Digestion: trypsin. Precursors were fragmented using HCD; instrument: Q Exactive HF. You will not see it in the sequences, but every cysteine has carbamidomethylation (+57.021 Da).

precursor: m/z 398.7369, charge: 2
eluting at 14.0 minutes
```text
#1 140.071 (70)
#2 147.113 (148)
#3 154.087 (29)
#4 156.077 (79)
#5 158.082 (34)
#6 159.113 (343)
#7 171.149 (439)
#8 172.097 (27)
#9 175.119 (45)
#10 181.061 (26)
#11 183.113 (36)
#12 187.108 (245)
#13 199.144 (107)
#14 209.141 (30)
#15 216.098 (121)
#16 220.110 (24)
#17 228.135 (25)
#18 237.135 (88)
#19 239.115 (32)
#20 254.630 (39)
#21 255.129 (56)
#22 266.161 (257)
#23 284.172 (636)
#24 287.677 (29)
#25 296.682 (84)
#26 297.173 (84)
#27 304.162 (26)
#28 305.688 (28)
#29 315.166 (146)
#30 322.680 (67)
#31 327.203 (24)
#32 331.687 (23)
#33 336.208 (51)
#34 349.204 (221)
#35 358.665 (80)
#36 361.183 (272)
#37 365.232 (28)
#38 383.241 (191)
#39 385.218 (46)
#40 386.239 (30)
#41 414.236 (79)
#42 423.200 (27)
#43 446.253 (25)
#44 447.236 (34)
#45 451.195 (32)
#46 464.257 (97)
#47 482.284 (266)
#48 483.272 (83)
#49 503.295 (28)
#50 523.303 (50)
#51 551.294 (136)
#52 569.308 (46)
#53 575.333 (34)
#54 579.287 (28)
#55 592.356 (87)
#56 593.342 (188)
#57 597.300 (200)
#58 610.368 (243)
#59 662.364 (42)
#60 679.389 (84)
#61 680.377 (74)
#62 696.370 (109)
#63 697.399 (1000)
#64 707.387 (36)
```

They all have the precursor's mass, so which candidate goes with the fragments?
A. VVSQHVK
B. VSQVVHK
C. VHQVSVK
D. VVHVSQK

Option B, VSQVVHK.

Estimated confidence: 0.99
Peak assignments: y1 = 147.113; a2 = 159.113; int VV-CO = 171.149; b2 = 187.108; int VV = 199.144; int VH-CO = 209.141; int SQ = 216.098; int QV = 228.135; int VH = 237.135; y2-H2O = 266.161; y2 = 284.172; y5-NH3(2+) = 297.173; y5(2+) = 305.688; b3 = 315.166; int QVV = 327.203; y6(2+) = 349.204; y3-H2O = 365.232; y3 = 383.241; a4 = 386.239; b4 = 414.236; y5-NH3 = 593.342; y5 = 610.368; y6-H2O = 679.389; y6-NH3 = 680.377; y6 = 697.399